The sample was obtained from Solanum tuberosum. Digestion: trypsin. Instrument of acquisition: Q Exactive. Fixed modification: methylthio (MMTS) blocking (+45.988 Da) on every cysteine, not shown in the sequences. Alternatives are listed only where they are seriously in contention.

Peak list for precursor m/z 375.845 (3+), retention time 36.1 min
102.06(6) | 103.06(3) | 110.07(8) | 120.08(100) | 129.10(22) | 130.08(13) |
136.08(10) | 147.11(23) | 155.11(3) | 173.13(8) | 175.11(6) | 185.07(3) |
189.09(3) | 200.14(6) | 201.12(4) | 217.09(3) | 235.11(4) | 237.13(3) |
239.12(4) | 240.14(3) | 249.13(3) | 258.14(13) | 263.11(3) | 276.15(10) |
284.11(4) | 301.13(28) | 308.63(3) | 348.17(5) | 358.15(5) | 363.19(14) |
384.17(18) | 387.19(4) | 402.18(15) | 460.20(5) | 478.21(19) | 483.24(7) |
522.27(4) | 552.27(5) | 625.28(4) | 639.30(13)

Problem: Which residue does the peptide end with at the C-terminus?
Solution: It is lysine (K).

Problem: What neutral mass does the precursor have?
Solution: The value is 1124.513 Da, the product of (m/z − 1.00728) and 3.

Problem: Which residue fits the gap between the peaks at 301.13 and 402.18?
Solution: The gap amounts to 101.05; the matching residue is threonine (T) at residue mass 101.05.

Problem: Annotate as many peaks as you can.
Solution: 147.11 = y1 +K; 276.15 = y2 +E; 363.19 = y3 +S; 478.21 = y4 +D; 625.28 = y5 +F; 301.13 = b2 +YH; 402.18 = b3 +T; 129.10 = y1-H2O; 258.14 = y2-H2O; 460.20 = y4-H2O; 384.17 = b3-H2O; 483.24 = b4-H2O; 102.06 = imm E; 110.07 = imm H; 120.08 = imm F; 136.08 = imm Y

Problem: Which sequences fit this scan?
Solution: YHTVFDSEK
Confidence in the match: 99%

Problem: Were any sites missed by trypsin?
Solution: Missed sites: 0.

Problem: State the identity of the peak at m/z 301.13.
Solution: The peak at m/z 301.13 belongs to b2, i.e. the first 2 residues (YH), charge 1+.